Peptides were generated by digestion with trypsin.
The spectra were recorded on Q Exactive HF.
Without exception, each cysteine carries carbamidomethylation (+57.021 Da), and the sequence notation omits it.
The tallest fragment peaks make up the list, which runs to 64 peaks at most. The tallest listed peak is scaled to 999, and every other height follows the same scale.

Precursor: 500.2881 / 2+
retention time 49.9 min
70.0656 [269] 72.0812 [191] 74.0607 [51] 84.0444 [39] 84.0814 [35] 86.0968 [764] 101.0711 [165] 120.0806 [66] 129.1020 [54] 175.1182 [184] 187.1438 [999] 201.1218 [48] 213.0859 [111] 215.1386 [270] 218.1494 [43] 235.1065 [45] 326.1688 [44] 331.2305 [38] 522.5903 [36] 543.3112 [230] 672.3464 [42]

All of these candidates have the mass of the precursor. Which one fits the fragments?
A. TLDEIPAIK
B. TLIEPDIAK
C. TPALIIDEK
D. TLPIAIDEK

(B)

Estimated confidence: 0.98
Labelled peaks: 70.0656 [imm P] | 74.0607 [a1] | 84.0444 [imm E-H2O] | 84.0814 [imm K-NH3] | 86.0968 [imm L/I] | 129.1020 [y1-H2O] | 187.1438 [a2] | 201.1218 [y2-NH3] | 213.0859 [internal-PD] | 215.1386 [b2] | 218.1494 [y2] | 326.1688 [internal-PDI] | 331.2305 [y3] | 543.3112 [y5] | 672.3464 [y6]